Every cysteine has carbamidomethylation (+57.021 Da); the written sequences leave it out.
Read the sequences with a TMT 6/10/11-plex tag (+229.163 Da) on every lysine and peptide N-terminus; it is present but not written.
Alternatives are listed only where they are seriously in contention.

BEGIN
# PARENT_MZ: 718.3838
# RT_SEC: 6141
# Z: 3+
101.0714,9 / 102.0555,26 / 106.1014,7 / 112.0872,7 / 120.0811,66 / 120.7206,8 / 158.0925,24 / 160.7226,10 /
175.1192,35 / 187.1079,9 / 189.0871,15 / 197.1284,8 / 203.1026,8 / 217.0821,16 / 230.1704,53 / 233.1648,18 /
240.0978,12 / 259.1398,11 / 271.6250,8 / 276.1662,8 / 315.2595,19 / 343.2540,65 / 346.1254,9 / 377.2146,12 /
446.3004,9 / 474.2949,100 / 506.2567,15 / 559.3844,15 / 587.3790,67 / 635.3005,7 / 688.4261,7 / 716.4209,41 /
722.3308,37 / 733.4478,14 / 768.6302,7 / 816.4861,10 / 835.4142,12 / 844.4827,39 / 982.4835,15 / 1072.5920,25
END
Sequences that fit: {"IMIEQLDVFLSEETTR": "99%"}
Modified residues: only the fixed ones
Elemental formula: C92[13C]4H158N21[15N]O31S
Precursor mass error: +0.3 ppm
Share of listed intensity explained: 88%
Bonds covered: 14 of 15
Species: Drosophila melanogaster
Residues whose order the peaks leave open: L6-D7
Peak identities: 474.2949: b2 | 587.3790: b3 | 120.0811: Imm-F | 343.2540: b1 | 230.1704: intact tag | 716.4209: b4 | 844.4827: b5 | 722.3308: y6 | 175.1192: y1 | 102.0555: Imm-E | 1072.5920: b7 | 158.0925: y1-17 | 315.2595: a1 | 217.0821: internal SE | 982.4835: y8 | 189.0871: internal SE-28 | 506.2567: y4 | 559.3844: a3 | 835.4142: y7 | 377.2146: y3 | 259.1398: y2-17 | 816.4861: a5 | 446.3004: a2 | 346.1254: internal SEE | 101.0714: Imm-Q | 203.1026: internal TT | 276.1662: y2 | 688.4261: a4 | 635.3005: y5 | 112.0872: Imm-R-17

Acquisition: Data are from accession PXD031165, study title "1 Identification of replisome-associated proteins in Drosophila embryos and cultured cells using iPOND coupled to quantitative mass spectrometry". The sample analysed here came from Drosophila melanogaster. Conditions of this sample: material: whole embryos; time: 3-5 h after egg laying (post-MZT); extract: iPOND streptavidin pull-down of EdU-labelled nascent chromatin; multiplexed conditions: EdU pulse and thymidine chase replicates. The sample was digested using trypsin. Fragment ions were generated by HCD.